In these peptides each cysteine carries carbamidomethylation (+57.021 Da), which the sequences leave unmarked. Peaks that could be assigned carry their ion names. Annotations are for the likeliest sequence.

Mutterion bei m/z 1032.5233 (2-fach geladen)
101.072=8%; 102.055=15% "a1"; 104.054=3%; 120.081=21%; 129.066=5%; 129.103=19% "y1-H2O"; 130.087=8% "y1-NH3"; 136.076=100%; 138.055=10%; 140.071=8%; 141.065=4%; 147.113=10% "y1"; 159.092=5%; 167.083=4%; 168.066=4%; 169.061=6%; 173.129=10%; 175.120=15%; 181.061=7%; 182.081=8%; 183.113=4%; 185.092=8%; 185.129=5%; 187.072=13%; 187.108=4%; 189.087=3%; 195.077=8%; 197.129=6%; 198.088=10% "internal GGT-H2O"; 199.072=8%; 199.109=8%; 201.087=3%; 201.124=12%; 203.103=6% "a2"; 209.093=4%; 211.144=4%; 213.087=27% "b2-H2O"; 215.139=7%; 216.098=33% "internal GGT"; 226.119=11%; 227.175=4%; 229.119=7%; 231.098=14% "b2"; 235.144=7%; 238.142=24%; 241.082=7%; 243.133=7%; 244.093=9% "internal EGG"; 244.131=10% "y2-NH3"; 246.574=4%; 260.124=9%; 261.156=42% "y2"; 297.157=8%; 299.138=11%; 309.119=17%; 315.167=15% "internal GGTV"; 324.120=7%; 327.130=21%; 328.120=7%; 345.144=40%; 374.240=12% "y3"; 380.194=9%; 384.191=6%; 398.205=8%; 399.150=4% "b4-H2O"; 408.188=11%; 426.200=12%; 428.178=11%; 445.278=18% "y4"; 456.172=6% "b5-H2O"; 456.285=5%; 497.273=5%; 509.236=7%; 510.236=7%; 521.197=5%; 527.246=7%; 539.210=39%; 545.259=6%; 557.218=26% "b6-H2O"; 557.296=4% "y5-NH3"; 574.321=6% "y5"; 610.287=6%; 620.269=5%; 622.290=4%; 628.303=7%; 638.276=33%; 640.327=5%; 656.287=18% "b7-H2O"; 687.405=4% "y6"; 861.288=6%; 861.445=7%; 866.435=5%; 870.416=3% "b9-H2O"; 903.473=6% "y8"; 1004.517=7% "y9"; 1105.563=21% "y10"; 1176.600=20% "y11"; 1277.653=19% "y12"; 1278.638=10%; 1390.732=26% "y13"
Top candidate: ETEGGTVLTATTSELEAINK, 0.99
Modified residues: none
Monoisotopic mass: 2063.0270 Da
Mass error: +2.4 ppm
Share of listed intensity explained: 36%
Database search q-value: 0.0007
Species: Homo sapiens
Neutral mass: 2063.032 Da

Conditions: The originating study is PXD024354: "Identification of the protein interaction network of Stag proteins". Biological source: Homo sapiens. Chromatin fractionation, SA1 or IgG immunoprecipitation, short SDS-PAGE run, in-gel TCEP reduction, chloroacetamide alkylation, trypsin digestion; nanoLC C18 60 min gradient on Q Exactive Plus, DDA top10 HCD, MaxQuant LFQ and MSstats. Experimental condition: strain: HCT116 RAD21-mAID-mClover OsTIR1; material: chromatin-bound protein immunoprecipitate. The proteins were cleaved with trypsin. Fragment peaks have been charge-reduced to 1+ wherever their charge could be determined.